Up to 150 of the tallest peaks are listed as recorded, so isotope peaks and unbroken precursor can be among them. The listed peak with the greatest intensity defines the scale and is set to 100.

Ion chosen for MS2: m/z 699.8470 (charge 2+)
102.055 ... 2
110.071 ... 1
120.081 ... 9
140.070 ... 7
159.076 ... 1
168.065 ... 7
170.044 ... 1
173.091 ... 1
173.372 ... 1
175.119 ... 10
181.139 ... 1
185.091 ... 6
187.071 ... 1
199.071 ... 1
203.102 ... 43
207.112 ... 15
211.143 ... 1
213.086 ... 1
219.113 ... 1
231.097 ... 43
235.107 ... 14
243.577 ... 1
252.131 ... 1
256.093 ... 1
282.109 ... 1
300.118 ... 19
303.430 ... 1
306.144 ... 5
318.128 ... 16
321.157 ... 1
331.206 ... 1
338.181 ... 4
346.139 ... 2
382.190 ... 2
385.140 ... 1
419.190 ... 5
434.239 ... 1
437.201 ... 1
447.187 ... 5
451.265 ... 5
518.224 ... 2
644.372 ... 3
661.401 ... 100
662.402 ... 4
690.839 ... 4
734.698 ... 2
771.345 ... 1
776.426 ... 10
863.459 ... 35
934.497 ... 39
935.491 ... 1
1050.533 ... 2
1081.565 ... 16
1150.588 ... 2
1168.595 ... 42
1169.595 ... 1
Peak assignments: 102.055 (immonium E); 120.081 (immonium F); 159.076 (internal AS); 175.119 (y1); 203.102 (a2); 207.112 (internal SF-CO); 211.143 (internal PI); 213.086 (b2-H2O); 219.113 (internal FA); 231.097 (b2); 235.107 (internal SF); 300.118 (b3-H2O); 306.144 (internal SFA); 318.128 (b3); 321.157 (y2-NH3); 338.181 (y2); 434.239 (y3-NH3); 447.187 (b4-H2O); 451.265 (y3); 518.224 (b5-H2O); 644.372 (y5-NH3); 661.401 (y5); 662.402 (y5 isotope); 690.839 (precursor-H2O++); 776.426 (y6); 863.459 (y7); 934.497 (y8); 1081.565 (y9); 1150.588 (y10-H2O); 1168.595 (y10); 1169.595 (y10 isotope)
Leading candidate: TESFASDPILYR, probability 99%
Molecular formula: C63H95N15O21
Error: -2.3 ppm
Protein: Pyruvate kinase PKM (PKM, P14618)
Residues: 95-106
Neutral mass: 1397.679 Da
Order not shown by the fragments: T1-E2, P8-I9

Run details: The biological material was derived from Homo sapiens. The sample: strain: HCA2-hTert; material: primary fibroblasts; genotype: wild type; treatment: heavy SILAC labeling (13C6 Arg, 13C6 Lys); time: 4 days of labeling; medium: SILAC MEM with 15% dialyzed FBS; setting: confluent quiescent culture; fraction: 3. Peptides were fragmented with HCD.